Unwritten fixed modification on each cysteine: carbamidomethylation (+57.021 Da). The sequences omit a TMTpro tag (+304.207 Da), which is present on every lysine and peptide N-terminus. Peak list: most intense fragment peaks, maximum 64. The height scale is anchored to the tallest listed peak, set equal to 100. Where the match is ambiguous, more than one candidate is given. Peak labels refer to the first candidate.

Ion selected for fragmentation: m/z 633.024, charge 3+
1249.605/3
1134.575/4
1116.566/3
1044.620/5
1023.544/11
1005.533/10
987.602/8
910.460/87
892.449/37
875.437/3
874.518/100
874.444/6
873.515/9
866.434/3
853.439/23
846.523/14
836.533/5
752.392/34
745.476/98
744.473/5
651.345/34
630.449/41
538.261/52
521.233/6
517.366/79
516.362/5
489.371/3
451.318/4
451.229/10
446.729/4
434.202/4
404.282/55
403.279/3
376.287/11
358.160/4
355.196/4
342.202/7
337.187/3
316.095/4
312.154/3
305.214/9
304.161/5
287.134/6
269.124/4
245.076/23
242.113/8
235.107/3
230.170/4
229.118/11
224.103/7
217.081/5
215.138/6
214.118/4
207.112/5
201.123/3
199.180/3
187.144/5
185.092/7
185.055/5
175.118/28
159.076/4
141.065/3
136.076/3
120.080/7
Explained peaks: 874.518 is b(5); 745.476 is b(4); 910.460 is y(8); 517.366 is b(2); 404.282 is b(1); 538.261 is y(4); 630.449 is b(3); 892.449 is y(8)-H2O; 651.345 is y(5); 752.392 is y(6); 175.118 is y(1); 245.076 is internal DQ[+0.9840]; 853.439 is y(7); 846.523 is a(5); 229.118 is internal LD; 1023.544 is y(9); 376.287 is a(1); 1005.533 is y(9)-H2O; 451.229 is y(3); 305.214 is tag ion; 987.602 is b(6); 120.080 is F immonium; 342.202 is internal LLD; 215.138 is internal TI; 287.134 is y(2)-NH3; 521.233 is y(4)-NH3; 1044.620 is b(7); 187.144 is internal TI-CO; 217.081 is internal DQ[+0.9840]-CO; 207.112 is internal SF-CO; 304.161 is y(2); 446.729 is y(8)-H2O++; 1134.575 is y(10)-H2O; 434.202 is y(3)-NH3; 358.160 is internal LDQ[+0.9840]; 159.076 is internal GT; 1249.605 is y(11)-H2O; 235.107 is internal SF; 141.065 is internal GT-H2O; 489.371 is a(2); 201.123 is internal IS
Proposed sequence: VLLDQ[+0.9840]LGTTISFER [0.99]
Modified residues: deamidation on Q5; Calculated mass: 1896.0529 Da; Matched intensity: 89%

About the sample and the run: The origin of the sample is Homo sapiens. The digesting enzyme was trypsin. Instrument: Orbitrap Exploris 480, HCD.